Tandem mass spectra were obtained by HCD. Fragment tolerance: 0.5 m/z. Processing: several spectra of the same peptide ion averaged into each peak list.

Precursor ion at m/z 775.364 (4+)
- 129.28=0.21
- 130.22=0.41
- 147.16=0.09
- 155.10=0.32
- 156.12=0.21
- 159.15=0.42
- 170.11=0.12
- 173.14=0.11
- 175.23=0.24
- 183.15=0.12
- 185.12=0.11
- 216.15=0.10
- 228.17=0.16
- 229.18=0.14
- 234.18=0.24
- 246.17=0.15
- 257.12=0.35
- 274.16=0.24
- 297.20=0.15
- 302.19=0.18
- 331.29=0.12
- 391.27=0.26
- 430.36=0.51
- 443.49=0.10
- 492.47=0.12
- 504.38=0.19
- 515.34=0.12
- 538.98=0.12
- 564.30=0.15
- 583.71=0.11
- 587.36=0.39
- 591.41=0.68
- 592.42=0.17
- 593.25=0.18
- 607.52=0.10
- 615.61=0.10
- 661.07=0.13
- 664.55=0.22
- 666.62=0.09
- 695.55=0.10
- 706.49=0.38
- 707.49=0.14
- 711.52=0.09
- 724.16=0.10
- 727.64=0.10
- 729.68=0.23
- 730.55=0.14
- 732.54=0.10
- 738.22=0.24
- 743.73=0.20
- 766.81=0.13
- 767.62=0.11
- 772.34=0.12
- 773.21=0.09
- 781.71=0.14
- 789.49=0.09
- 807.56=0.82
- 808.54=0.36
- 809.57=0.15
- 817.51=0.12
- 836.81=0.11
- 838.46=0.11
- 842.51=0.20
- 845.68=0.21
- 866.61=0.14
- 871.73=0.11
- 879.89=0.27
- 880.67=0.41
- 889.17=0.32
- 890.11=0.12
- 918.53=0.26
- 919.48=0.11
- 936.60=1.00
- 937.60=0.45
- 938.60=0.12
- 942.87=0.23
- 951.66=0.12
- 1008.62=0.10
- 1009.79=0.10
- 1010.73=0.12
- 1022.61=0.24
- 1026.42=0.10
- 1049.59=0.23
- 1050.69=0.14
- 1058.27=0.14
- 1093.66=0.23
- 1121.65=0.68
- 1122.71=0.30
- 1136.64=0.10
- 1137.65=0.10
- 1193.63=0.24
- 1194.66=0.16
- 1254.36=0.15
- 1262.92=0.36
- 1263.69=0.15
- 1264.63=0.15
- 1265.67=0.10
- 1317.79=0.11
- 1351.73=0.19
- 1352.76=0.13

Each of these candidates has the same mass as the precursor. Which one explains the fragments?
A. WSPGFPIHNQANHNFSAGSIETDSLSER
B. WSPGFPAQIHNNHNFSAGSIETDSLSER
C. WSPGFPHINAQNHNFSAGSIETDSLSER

Option: B; peptide: WSPGFPAQIHNNHNFSAGSIETDSLSER. Matched fragment ions of the b and y series: 22 for A, 24 for B and 22 for C.

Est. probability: 99%
Peak labels: 159.15 is W immonium | 175.23 is y1+ | 246.17 is a2+ | 274.16 is b2+ | 391.27 is y3+ | 504.38 is y4+ | 591.41 is y5+ | 592.42 is y5+ 13C | 706.49 is y6+ | 707.49 is y6+ 13C | 789.49 is y7-H2O+ | 807.56 is y7+ | 808.54 is y7+ 13C | 936.60 is y8+ | 937.60 is y8+ 13C | 1049.59 is y9+ | 1050.69 is y9+ 13C | 1058.27 is y19++ | 1093.66 is a10+ | 1121.65 is b10+ | 1122.71 is b10+ 13C | 1136.64 is y10+ | 1193.63 is y11+ | 1194.66 is y11+ 13C | 1262.92 is y23++ | 1351.73 is y13+ | 1352.76 is y13+ 13C